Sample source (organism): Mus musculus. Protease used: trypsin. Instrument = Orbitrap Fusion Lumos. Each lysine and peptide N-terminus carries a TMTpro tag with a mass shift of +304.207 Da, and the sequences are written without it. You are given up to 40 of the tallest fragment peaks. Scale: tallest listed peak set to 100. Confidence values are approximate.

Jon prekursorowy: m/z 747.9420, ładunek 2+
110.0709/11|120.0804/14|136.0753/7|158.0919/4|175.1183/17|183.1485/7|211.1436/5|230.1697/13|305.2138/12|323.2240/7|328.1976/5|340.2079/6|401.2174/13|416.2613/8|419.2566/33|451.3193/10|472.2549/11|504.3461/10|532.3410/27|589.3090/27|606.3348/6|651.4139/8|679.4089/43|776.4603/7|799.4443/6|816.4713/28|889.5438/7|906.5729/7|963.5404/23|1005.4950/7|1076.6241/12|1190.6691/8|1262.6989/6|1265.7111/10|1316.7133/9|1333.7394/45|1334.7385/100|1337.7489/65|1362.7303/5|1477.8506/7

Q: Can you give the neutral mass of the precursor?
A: Computed: 1493.869 Da. Method: (m/z − 1.00728) × 2.

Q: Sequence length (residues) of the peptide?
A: 10 amino acid residues.

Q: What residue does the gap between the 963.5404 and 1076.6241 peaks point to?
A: The residue mass of leucine or isoleucine (L/I) is 113.0841, which matches the gap of 113.0837.

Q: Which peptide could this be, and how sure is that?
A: NIFPIW[Trp->Kynurenin]ALGR (very likely, 90%)

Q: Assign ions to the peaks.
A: 175.1183 y1 | 416.2613 y4 | 606.3348 y5 | 816.4713 y7 | 963.5404 y8 | 1076.6241 y9 | 419.2566 b1 | 532.3410 b2 | 679.4089 b3 | 776.4603 b4 | 889.5438 b5 | 158.0919 y1-17 | 328.1976 y3-17 | 589.3090 y5-17 | 799.4443 y7-17 | 504.3461 a2 | 651.4139 a3 | 183.1485 PI-28 internal | 211.1436 PI internal | 401.2174 PIW[Trp->Kynurenin] internal | 472.2549 PIW[Trp->Kynurenin]A internal | 120.0804 Imm-F | 305.2138 cleaved tag

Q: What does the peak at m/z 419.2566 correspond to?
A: The ion at m/z 419.2566 is b1, corresponding to the first residue (N), charge 1+.

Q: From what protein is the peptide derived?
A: Lanosterol synthase (Lss, Q8BLN5), residues 710 to 719.

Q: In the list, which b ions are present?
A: b1, b2, b3, b4 and b5.

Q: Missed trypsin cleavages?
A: No missed sites.